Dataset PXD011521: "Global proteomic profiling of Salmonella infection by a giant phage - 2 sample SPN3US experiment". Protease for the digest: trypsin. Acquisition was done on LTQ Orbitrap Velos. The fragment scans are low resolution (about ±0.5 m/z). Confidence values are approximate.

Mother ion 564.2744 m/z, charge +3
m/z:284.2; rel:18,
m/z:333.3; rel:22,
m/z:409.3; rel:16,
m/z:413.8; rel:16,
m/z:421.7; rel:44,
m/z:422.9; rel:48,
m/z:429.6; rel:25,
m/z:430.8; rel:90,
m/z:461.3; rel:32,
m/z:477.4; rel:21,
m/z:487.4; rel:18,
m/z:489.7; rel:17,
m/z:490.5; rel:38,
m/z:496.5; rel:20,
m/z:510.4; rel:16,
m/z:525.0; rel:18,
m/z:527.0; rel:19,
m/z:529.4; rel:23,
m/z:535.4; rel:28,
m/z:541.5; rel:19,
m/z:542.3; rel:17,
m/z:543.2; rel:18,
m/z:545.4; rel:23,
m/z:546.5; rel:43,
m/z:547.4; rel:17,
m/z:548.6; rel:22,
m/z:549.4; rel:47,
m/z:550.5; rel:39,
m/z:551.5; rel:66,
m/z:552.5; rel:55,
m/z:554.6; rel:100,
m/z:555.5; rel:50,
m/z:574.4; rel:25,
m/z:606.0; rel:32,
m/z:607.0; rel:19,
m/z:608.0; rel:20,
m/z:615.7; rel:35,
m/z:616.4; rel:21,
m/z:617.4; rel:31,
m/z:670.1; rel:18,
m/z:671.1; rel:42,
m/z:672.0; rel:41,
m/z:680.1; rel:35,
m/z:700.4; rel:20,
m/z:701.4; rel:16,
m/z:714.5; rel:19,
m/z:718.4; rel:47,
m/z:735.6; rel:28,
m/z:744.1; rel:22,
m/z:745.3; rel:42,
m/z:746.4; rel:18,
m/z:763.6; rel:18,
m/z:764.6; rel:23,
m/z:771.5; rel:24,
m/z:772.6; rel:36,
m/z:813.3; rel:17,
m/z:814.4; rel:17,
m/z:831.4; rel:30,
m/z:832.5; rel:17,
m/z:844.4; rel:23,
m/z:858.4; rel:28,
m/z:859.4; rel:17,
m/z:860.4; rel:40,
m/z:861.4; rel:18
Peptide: FGQQLGSLPQGYDH[Oxidation]K (low) or FGQQLGSLP[Oxidation]QGYDHK (very low)
Fragment matches for the first candidate: 333.3 (b3); 430.8 (y7++); 461.3 (b4); 487.4 (y8++); 574.4 (b5); 615.7 (y11++); 680.1 (y12++); 718.4 (b7); 744.1 (y13++); 772.6 (y14++); 831.4 (b8); 832.5 (b8 13C); 860.4 (y7); 861.4 (y7 13C)